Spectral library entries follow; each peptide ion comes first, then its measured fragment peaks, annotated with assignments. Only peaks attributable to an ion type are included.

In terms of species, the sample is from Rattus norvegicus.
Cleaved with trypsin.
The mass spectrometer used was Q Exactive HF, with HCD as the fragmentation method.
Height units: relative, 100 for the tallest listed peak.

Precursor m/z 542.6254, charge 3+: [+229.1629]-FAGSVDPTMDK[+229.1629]
mz:104.053 int:16.9 Imm-M
mz:120.081 int:24.5 Imm-F
mz:230.171 int:59.0 intact tag
mz:376.276 int:100.0 y1
mz:377.235 int:7.8 b1
mz:410.724 int:8.6 y5^2
mz:448.272 int:9.1 b2
mz:491.304 int:60.8 y2
mz:564.335 int:9.8 a4
mz:574.314 int:12.6 b4-H2O
mz:592.331 int:62.9 b4
mz:622.345 int:50.5 y3
mz:663.405 int:11.7 a5
mz:673.386 int:5.0 b5-H2O
mz:691.397 int:14.8 b5
mz:723.393 int:22.9 y4
mz:806.425 int:79.0 b6
mz:820.450 int:12.1 y5
mz:986.507 int:4.2 b8-H2O
Match confidence: 99%